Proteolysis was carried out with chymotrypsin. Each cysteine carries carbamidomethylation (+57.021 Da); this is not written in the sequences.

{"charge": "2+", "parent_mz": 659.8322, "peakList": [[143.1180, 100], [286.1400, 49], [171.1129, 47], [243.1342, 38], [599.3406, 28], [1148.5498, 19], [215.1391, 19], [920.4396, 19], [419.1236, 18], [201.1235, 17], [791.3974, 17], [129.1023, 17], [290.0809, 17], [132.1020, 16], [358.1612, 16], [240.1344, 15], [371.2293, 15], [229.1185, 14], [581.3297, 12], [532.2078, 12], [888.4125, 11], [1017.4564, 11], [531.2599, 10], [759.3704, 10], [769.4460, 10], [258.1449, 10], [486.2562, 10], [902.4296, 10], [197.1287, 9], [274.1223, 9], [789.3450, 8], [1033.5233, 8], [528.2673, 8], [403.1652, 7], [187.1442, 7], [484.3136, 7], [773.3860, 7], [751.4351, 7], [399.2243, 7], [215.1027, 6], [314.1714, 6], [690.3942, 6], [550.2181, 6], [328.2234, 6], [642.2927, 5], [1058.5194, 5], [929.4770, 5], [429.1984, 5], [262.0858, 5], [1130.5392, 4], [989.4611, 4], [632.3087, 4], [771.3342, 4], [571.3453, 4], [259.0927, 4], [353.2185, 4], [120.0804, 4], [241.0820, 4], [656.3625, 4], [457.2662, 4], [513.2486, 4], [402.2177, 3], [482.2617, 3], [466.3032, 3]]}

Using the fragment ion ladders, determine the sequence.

In neutral form, the 2+ precursor at m/z 659.8322 has a mass of 1317.650 Da.

y ions: C-terminus first, starting mass water plus a proton (19.018):
y1 132.1020: +113.0842 = L/I
y(n) 550.2181: +418.1161 = an unread stretch
y(n) 791.3974: +241.1793 = a gap consistent with K + L/I
y(n) 920.4396: +129.0422 = E
y(n) 1033.5233: +113.0837 = L/I
y(n) 1148.5498: +115.0265 = D
From: last y ion; to: whole peptide (MH+); difference: 170.11 = a gap consistent with A + V, or G + L/I

b series (read from the N-terminus; start 1.007, a proton):
b2 171.1129: +170.1056 = a gap consistent with A + V, or G + L/I
b3 286.1400: +115.0271 = D
b4 399.2243: +113.0843 = L/I
b5 528.2673: +129.0430 = E
b6 656.3625: +128.0952 = K
b7 769.4460: +113.0835 = L/I
b8 929.4770: +160.0310 = C(+57.02)
b9 1058.5194: +129.0424 = E
Subtract the last b ion from the whole peptide (MH+, less water): 242.13 = a gap consistent with E + L/I, or K + N

Across the two ladders, b 1058.5194 to the complement of y 132.1020: 129.04 = E

Together the steps give <170.1056>DLEKLCEEL, with each open stretch written as its mass. Leu and Ile weigh the same, so both are written L.

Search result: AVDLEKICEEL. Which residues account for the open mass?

Gap 170.1056 -> AV (170.106)
Calculated mass 1317.649 Da; observed 1317.650 Da.

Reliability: 99%
Fragment matches:
132.1020: y1
143.1180: a2
171.1129: b2
201.1235: internal DL-CO
215.1027: internal VD
229.1185: internal DL
241.0820: internal EE-H2O
243.1342: y2-H2O
258.1449: a3
259.0927: internal EE
262.0858: internal CE-CO
274.1223: internal IC
286.1400: b3
290.0809: internal CE
358.1612: internal DLE
371.2293: a4
399.2243: b4
402.2177: internal KIC
403.1652: internal ICE
419.1236: internal CEE
484.3136: internal LEKI
486.2562: internal DLEK
528.2673: b5
531.2599: internal EKIC
532.2078: y4-H2O
550.2181: y4
656.3625: b6
751.4351: b7-H2O
769.4460: b7
773.3860: y6-H2O
791.3974: y6
902.4296: y7-H2O
920.4396: y7
929.4770: b8
1033.5233: y8
1058.5194: b9
1130.5392: y9-H2O
1148.5498: y9